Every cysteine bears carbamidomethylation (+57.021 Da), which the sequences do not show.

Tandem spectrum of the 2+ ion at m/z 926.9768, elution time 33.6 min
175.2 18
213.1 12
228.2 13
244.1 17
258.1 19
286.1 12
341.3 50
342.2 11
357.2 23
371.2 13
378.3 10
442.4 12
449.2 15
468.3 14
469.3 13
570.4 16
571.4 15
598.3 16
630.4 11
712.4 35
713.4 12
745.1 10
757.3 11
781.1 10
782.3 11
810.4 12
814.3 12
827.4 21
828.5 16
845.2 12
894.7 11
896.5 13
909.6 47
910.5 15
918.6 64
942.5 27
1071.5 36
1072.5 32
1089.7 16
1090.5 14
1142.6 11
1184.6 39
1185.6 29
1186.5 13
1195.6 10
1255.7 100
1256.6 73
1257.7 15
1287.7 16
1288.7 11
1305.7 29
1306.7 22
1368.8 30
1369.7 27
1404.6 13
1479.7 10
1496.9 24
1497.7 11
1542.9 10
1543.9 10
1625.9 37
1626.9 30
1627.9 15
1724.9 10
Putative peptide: KVEQIALEDDYFVQR, probability 0.99
Modified residues: none; Calculated mass: 1851.9367 Da; Share of listed intensity explained: 51%; Bond coverage: 11 of 14; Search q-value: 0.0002; Residues whose order the peaks leave open: Y11-Q14
Annotation: y1 175.2 | b2 228.2 | y2-NH3 286.1 | b3 357.2 | b4-NH3 468.3 | a5 570.4 | b5 598.3 | y5 712.4 | y5 isotope 713.4 | y6-NH3 810.4 | y6 827.4 | y7 942.5 | y8 1071.5 | y9 1184.6 | y9 isotope 1185.6 | y10 1255.7 | y10 isotope 1256.6 | b11-NH3 1287.7 | b11-NH3 isotope 1288.7 | y11 1368.8 | y11 isotope 1369.7 | y12 1496.9 | y12 isotope 1497.7 | y13 1625.9 | y13 isotope 1626.9 | y14 1724.9

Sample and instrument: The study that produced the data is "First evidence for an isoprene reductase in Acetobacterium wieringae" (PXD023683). Pooled cell aggregates bead-beaten, 30 kDa filter washed, FASP with DTT/iodoacetamide and trypsin; nanoLC C18 30 min gradient, Orbitrap Fusion Lumos positive ESI data-dependent acquisition, label-free. The protein sample was treated with trypsin for digestion. Spectra were acquired by HCD fragmentation; the instrument was Orbitrap Fusion Lumos. Low-resolution MS/MS; allow 0.5 m/z on fragment masses.